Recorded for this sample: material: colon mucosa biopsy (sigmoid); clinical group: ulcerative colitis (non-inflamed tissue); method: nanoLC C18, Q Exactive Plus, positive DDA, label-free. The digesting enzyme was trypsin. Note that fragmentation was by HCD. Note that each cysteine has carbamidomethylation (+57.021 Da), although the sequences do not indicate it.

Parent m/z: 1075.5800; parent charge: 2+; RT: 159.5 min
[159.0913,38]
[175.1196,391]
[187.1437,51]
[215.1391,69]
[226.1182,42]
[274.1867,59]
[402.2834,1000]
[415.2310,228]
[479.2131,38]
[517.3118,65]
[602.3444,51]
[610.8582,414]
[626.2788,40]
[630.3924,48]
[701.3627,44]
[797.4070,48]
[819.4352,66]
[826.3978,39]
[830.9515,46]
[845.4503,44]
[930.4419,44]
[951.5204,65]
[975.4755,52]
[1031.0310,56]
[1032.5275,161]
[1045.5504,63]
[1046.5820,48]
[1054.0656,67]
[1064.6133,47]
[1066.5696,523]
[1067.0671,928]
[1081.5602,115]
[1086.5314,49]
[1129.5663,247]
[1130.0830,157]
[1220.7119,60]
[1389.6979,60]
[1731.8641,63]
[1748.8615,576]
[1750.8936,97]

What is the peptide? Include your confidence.
LTMQNLNDRLASYLDKVR
Confidence in the match: fairly high, 90%
Close rivals: ITMQNLNDRLASYLDKVR (very low, 10%)

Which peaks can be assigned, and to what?
| m/z | ion |
|---|---|
| 175.1196 | y1 |
| 274.1867 | y2 |
| 402.2834 | y3 |
| 517.3118 | y4 |
| 630.3924 | y5 |
| 951.5204 | y8 |
| 1064.6133 | y9 |
| 1220.7119 | y10 |
| 610.8582 | y10²⁺ |
| 215.1391 | b2 |
| 701.3627 | b6 |
| 930.4419 | b8 |
| 1086.5314 | b9 |
| 1748.8615 | b15 |
| 1046.5820 | y9-H2O |
| 602.3444 | y10-NH3²⁺ |
| 797.4070 | b7-H2O |
| 1731.8641 | b15-NH3 |
| 187.1437 | a2 |
| 1066.5696 | prec-H2O²⁺ |
| 1067.0671 | prec-NH3²⁺ |
| 479.2131 | internal SYLD |

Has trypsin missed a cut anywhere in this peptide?
2, C-terminal to R9 and K16.

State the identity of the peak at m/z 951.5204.
mz=951.5204; ion=y8; description=the last 8 residues (ASYLDKVR), charge 1+

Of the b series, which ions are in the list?
b2, b6, b8, b9 and b15.